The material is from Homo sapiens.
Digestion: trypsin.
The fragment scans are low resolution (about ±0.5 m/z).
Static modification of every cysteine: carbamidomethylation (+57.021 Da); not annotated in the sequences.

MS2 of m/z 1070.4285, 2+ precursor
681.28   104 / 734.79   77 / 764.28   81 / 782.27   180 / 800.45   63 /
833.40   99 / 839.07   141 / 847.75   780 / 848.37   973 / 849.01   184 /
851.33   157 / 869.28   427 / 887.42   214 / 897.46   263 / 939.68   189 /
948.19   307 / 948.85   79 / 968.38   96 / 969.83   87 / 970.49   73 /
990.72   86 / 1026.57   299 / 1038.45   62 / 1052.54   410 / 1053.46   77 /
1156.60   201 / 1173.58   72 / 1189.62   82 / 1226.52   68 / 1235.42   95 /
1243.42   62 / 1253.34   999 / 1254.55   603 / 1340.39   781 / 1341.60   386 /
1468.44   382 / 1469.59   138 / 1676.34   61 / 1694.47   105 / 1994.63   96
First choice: DEGGSPEGASPSTASEM[+15.9949]EEEK
P(correct): 0.90
Next best: -
Bonds covered: 9 of 20
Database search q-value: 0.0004
Order taken from the database: D1-E2, G3-S5, P6-E7, G8-A9, S12-T13, S15-E16, M17-K21
Identified fragments: 681.28 is y5+ | 897.46 is y7+ | 968.38 is y8+ | 1156.60 is y10+ | 1253.34 is y11+ | 1340.39 is y12+ | 1468.44 is y14+ | 734.79 is y14++ | 1694.47 is y16+ | 847.75 is y16++ | 948.19 is y19++ | 800.45 is b9+ | 887.42 is b10+ | 1243.42 is b14+ | 1235.42 is y11-H2O+ | 839.07 is y16-H2O++ | 939.68 is y19-H2O++ | 782.27 is b9-H2O+ | 869.28 is b10-H2O+ | 1226.52 is b14-NH3+ | 1469.59 is y14+ isotope